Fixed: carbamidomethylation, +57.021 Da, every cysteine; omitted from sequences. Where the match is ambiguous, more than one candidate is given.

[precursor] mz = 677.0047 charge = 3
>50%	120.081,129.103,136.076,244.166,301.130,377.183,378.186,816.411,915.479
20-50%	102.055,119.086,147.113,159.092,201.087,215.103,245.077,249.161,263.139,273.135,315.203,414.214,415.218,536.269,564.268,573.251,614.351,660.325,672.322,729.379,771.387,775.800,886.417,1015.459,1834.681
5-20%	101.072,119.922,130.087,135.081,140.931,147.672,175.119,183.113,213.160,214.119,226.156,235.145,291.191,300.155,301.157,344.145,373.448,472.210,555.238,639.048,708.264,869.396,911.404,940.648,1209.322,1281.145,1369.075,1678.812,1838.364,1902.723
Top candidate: VTQDEVVDEVVSDVAEAPK
Chance of being right: 0.99
PTMs: none | Formula: C86H141N21O35 | Share of listed intensity explained: 41% | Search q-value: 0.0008 | Precursor neutral mass: 2027.992 Da | Stretches of unproven order: V1-E5, V14-E16
Labelled peaks: [(101.072, "Imm-Q"), (102.055, "Imm-E"), (129.103, "y1-18"), (130.087, "y1-17"), (147.113, "y1"), (183.113, "b2-18"), (226.156, "y2-18"), (244.166, "y2"), (300.155, "internal VAE"), (315.203, "y3"), (344.145, "internal DEV"), (415.218, "internal EVVS"), (555.238, "b5-18"), (573.251, "b5"), (614.351, "y6"), (672.322, "b6"), (729.379, "y7"), (771.387, "b7"), (816.411, "y8"), (869.396, "b8-17"), (886.417, "b8"), (915.479, "y9"), (1015.459, "b9")]

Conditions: The study's record names Homo sapiens and Mycobacterium tuberculosis H37Rv. Sample details: material: exhaled breath condensate; extract: total protein, trypsin digest. Enzyme: trypsin. Analysis was carried out on Q Exactive HF-X.